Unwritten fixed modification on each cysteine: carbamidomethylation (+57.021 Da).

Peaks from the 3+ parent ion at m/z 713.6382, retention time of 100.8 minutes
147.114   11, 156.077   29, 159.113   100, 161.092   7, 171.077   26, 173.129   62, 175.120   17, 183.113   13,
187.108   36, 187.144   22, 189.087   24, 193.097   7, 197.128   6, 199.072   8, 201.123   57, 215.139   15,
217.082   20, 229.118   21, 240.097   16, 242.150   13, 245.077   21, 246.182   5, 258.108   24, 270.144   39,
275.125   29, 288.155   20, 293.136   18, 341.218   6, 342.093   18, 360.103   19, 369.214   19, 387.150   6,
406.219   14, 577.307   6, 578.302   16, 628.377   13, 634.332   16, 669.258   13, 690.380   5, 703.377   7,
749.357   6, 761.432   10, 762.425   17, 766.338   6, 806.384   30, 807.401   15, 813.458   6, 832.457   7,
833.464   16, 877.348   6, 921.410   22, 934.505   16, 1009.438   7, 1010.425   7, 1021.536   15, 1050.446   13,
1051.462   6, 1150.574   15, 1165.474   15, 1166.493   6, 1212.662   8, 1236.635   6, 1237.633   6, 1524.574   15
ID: SVTVVEDDEDEDGDDLLHH
Conf.: 99%
Alternatives: none close
Calculated mass: 2137.8924 Da
Precursor error: +0.2 ppm
Share of listed intensity explained: 42%
Bond coverage: 12 of 18
Observed mass: 2137.893 Da
Order not shown by the fragments: S1-V2, V4-E6, D7-E9, D15-L16
Ions assigned:
y(1) 156.08
y(2) 293.14
y(3) 406.22
y(5) 634.33
y(6) 749.36
y(7) 806.38
y(8) 921.41
y(9) 1050.45
y(10) 1165.47
y(13) 1524.57
b(2) 187.11
b(3) 288.16
y(2)-H2O 275.13
b(3)-H2O 270.14
b(4)-H2O 369.21
a(2) 159.11
int(EDD-H2O) 342.09
int(EDD) 360.10

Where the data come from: The biological source of the sample is Homo sapiens. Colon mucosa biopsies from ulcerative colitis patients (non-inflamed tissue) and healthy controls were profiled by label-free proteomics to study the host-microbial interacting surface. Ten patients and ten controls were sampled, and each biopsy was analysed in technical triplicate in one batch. Experimental condition: material: colon mucosa biopsy (sigmoid); clinical group: ulcerative colitis (non-inflamed tissue); method: nanoLC C18, Q Exactive Plus, positive DDA, label-free. Fragmented by HCD.